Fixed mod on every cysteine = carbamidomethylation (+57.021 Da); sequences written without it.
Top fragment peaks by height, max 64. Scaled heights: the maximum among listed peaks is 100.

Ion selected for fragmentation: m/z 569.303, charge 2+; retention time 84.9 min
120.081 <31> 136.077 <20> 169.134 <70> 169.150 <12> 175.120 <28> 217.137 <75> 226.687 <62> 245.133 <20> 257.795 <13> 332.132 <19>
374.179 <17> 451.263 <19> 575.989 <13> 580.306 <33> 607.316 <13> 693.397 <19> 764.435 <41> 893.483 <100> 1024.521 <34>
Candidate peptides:
1. IMEAIELYR (confidence 99%)
Mods: none; Formula: C51H84N12O15S; Theoretical neutral mass: 1136.5900 Da; Backbone bonds with an ion: 7 of 8; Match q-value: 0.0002; Source protein: WD repeat-containing protein 3 (WDR3, Q9UNX4); Position in protein: 760-768
Matched peaks: 136.077 (imm(Y)), 175.120 (y1), 217.137 (a2), 245.133 (b2), 332.132 (int MEA), 374.179 (b3), 451.263 (y3), 580.306 (y4), 693.397 (y5), 764.435 (y6), 893.483 (y7), 1024.521 (y8)

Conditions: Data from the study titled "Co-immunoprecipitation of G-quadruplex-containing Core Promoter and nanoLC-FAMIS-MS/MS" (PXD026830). The sample was obtained from Homo sapiens. Digestion of the proteins employed trypsin. Spectra were recorded on Orbitrap Exploris 480 using HCD fragmentation.